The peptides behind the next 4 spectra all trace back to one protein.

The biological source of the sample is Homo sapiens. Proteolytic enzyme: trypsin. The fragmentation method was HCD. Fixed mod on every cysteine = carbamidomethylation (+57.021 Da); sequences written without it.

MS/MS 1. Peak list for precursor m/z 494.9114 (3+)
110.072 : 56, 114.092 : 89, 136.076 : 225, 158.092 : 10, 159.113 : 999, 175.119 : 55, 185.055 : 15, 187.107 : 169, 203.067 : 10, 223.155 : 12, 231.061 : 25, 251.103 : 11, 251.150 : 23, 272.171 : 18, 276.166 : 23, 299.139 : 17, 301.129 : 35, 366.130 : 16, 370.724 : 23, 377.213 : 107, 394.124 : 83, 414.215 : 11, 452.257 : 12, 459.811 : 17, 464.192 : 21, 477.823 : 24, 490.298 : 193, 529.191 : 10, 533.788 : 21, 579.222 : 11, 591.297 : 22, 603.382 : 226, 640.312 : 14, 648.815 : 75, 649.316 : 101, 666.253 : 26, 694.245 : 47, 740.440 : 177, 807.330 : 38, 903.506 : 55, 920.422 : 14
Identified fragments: y1 (175.12); y2 (276.17); y3 (377.21); y4 (490.30); y5 (603.38); y6 (740.44); y6++ (370.72); y7 (903.51); y7++ (452.26); y8++ (533.79); y9++ (591.30); y10++ (648.82); b2 (187.11); y1-NH3 (158.09); a2 (159.11); int. DN[Deamidated]-CO (203.07); int. HL-CO (223.16); int. DN[Deamidated] (231.06); int. HL (251.15); int. YH (301.13); int. DN[Deamidated]Y (394.12); int. YHL (414.22); int. YYH (464.19); int. N[Deamidated]YYH (579.22); imm. H (110.07); imm. Y (136.08); y10++ M+1 (649.32)
Assignment: SVDN[Deamidated]YYHLLTTR (confidence 0.99)

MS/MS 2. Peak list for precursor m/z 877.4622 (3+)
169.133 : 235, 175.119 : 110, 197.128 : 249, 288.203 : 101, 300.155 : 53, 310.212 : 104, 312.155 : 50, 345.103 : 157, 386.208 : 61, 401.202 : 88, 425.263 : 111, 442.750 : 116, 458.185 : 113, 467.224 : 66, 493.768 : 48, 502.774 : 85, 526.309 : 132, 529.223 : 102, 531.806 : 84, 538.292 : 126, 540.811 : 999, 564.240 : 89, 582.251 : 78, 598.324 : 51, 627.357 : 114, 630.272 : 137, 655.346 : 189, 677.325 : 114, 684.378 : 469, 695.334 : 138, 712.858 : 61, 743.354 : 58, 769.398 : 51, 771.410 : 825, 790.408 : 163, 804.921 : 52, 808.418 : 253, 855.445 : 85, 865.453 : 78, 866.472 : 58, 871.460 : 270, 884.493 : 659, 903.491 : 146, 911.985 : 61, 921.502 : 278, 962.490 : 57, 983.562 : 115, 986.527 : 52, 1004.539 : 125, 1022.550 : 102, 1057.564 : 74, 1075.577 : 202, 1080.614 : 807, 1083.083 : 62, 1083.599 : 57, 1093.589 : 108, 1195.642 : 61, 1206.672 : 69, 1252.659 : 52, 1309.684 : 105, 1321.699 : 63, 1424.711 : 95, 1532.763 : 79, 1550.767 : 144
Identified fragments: y1 (175.12); y2 (288.20); y3 (425.26); y4 (526.31); y5 (627.36); y6 (684.38); y7 (771.41); y7++ (386.21); y8 (884.49); y8++ (442.75); y9 (983.56); y10 (1080.61); y10++ (540.81); y11 (1195.64); y11++ (598.32); y12 (1252.66); y13 (1309.68); y13++ (655.35); y14 (1424.71); y14++ (712.86); y15++ (769.40); y16++ (804.92); y17++ (855.45); y18++ (911.99); b4 (467.22); b5 (582.25); b6 (695.33); b7 (808.42); b8 (921.50); b9 (1022.55); b10 (1093.59); b11 (1206.67); b12 (1321.70); b15 (1550.77); y10-H2O++ (531.81); b3-H2O (312.16); b5-H2O (564.24); b6-H2O (677.33); b7-H2O (790.41); b8-H2O (903.49); b9-H2O (1004.54); b9-H2O++ (502.77); b10-H2O (1075.58); b10-H2O++ (538.29); b15-H2O (1532.76); precursor-H2O+++ (871.46); int. PV-CO (169.13); int. PV (197.13); int. ALD (300.16); int. PVL (310.21); int. DGGD (345.10); int. TALD (401.20)
Assignment: ETVHDLLLTALDGGDPVLSGTTHIR (confidence 0.99)

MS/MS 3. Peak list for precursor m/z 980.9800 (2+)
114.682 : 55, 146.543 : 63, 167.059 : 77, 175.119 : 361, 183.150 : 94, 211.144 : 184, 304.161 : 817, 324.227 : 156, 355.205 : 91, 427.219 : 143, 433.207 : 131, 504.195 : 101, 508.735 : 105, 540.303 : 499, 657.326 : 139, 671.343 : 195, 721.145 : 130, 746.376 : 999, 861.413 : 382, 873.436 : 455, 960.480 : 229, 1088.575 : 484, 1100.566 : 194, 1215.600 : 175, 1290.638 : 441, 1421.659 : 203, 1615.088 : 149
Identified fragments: y1 (175.12); y2 (304.16); y3 (433.21); y6 (746.38); y7 (861.41); y8 (960.48); y9 (1088.58); y11 (1290.64); y12 (1421.66); b4 (427.22); b5 (540.30); b6 (671.34); b10 (1100.57); b11 (1215.60); y5-H2O (657.33); int. PL-CO (183.15); int. PL (211.14); int. PLL (324.23)
Assignment: SEPLLMSDKVDANKEER (confidence 0.99)

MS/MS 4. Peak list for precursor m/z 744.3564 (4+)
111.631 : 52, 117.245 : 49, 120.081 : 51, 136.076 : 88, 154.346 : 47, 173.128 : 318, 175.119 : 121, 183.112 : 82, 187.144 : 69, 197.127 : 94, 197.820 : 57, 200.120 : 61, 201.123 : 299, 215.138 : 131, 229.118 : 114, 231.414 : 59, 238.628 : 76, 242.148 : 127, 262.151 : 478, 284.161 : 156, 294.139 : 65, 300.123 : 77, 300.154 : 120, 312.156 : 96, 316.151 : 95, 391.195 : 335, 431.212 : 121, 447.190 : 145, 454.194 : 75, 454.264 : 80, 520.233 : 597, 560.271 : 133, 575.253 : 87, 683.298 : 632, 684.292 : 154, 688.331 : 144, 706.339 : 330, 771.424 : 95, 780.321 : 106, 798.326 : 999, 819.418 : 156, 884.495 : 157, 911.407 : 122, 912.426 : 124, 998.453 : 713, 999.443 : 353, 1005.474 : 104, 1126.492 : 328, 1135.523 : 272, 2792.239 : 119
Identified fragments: y1 (175.12); y2 (262.15); y3 (391.20); y4 (520.23); y5 (683.30); y6 (798.33); y7 (911.41); y8 (998.45); y9 (1126.49); b2 (201.12); b4 (431.21); b6 (706.34); b7 (819.42); b10 (1135.52); y6-H2O (780.32); b2-H2O (183.11); b3-H2O (312.16); b5-H2O (560.27); b6-H2O (688.33); a2 (173.13); int. TL-CO (187.14); int. TL-H2O (197.13); int. TL (215.14); int. LD (229.12); int. QL (242.15); int. LGE (300.15); int. LDS (316.15); imm. F (120.08); imm. Y (136.08)
Assignment: ISETFQLDSNLGEISTLQSLDYEESR (confidence 0.99)

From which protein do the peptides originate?
Protocadherin gamma-A5 (PCDHGA5, Q9Y5G8).

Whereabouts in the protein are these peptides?
ETVHDLLLTALDGGDPVLSGTTHIR (205-229), ISETFQLDSNLGEISTLQSLDYEESR (288-313), SVDNYYHLLTTR (397-408), SEPLLMSDKVDANKEER (788-804).

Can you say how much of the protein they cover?
9% (80 of 931 residues).